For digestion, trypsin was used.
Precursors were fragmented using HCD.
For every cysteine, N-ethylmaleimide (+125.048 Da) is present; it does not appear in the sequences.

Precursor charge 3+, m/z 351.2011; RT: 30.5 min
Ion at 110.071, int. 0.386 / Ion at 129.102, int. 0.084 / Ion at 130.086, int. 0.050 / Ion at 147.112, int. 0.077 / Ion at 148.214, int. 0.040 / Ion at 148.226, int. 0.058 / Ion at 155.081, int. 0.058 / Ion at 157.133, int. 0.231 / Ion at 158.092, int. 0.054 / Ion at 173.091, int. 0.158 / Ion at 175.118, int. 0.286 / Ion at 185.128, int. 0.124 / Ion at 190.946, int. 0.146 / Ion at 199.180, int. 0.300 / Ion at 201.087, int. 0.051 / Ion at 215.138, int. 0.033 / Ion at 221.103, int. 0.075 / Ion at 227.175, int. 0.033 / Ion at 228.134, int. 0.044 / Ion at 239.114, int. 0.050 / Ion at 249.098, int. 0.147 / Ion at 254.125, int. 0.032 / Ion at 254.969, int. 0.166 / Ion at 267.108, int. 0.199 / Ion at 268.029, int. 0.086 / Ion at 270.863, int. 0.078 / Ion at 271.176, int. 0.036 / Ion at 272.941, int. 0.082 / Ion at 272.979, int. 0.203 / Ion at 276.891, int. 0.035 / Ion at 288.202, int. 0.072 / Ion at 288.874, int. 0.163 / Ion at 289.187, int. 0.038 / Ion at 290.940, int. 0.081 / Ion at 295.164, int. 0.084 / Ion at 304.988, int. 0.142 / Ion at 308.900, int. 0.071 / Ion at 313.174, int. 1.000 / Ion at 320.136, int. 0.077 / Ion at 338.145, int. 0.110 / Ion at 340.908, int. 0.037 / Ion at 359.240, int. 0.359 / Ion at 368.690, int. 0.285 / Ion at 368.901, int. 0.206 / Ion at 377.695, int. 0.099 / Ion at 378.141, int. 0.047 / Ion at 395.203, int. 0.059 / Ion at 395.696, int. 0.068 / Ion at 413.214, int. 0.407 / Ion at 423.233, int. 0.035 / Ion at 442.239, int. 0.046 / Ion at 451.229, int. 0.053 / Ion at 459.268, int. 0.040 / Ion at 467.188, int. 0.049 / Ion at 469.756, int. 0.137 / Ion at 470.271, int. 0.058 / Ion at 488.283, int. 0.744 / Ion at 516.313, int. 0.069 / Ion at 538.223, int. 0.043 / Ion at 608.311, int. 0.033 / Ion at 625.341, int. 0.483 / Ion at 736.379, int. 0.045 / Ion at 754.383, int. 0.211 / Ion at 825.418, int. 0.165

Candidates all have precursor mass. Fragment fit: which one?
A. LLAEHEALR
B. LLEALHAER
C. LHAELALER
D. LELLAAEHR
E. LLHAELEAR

(A)
Compare the matched b and y ions: 12 for A, 7 for B, 4 for C, 2 for D and 6 for E.

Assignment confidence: near certain
Fragment annotation: 175.118 is y1; 288.202 is y2; 359.240 is y3; 488.283 is y4; 625.341 is y5; 313.174 is y5^2+; 754.383 is y6; 377.695 is y6^2+; 825.418 is y7; 413.214 is y7^2+; 469.756 is y8^2+; 227.175 is b2; 158.092 is y1-NH3; 271.176 is y2-NH3; 470.271 is y4-H2O; 608.311 is y5-NH3; 736.379 is y6-H2O; 368.690 is y6-H2O^2+; 199.180 is a2; 157.133 is internal LA-CO; 173.091 is internal AE-CO; 185.128 is internal LA; 201.087 is internal AE; 239.114 is internal EH-CO; 249.098 is internal EH-H2O; 267.108 is internal EH; 320.136 is internal AEH-H2O; 338.145 is internal AEH; 451.229 is internal LAEH; 467.188 is internal AEHE; 110.071 is H immonium